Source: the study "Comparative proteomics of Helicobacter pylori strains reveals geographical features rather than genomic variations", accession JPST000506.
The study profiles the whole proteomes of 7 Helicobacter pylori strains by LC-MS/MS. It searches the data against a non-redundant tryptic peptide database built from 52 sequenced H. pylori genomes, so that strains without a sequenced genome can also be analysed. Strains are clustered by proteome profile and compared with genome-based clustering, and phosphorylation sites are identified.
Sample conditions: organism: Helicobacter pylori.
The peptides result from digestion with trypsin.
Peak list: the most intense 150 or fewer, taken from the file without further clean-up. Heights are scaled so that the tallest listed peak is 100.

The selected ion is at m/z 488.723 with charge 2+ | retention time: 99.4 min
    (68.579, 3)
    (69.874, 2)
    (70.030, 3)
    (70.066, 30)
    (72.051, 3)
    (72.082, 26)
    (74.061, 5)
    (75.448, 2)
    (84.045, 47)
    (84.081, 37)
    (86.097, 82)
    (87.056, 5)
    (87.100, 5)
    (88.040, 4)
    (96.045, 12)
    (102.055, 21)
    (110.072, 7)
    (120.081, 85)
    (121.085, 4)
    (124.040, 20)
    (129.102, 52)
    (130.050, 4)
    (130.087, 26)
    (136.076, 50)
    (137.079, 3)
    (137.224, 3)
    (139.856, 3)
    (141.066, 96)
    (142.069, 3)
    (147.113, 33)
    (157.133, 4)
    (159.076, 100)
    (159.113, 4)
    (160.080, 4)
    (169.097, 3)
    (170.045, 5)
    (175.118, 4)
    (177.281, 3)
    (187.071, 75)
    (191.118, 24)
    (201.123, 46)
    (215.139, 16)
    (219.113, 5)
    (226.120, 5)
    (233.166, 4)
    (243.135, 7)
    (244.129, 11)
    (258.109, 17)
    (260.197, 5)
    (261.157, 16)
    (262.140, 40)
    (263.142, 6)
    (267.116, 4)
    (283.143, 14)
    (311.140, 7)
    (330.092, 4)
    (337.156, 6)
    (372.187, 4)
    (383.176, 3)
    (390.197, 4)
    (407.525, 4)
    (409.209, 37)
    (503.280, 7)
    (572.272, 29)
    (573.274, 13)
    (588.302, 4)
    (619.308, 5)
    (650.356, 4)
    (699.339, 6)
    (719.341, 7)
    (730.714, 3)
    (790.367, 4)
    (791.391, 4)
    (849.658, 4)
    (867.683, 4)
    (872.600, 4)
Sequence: GEAFYFDK
Reliability: 0.99
Mods: none
Bond coverage: 6 of 7
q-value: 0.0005
Source protein: Fructose-1,6-bisphosphatase class 1 (fbp, O25936)
Residues: 245-252
Observed mass: 975.431 Da
Residues the ladder does not order: G1-E2
Ions assigned: imm. E-H2O 84.045, imm. K-NH3 84.081, imm. D 88.040, imm. E 102.055, imm. F 120.081, imm. F iso1 121.085, y1-H2O 129.102, y1-NH3 130.087, imm. Y 136.076, imm. Y iso1 137.079, y1 147.113, a2 159.076, a2 iso1 160.080, b2 187.071, int AF-CO 191.118, int AF 219.113, y2-H2O 244.129, b3 258.109, y2 262.140, y2 iso1 263.142, int FY-CO 283.143, int FY 311.140, y3 409.209, y4 572.272, y4 iso1 573.274, y5 719.341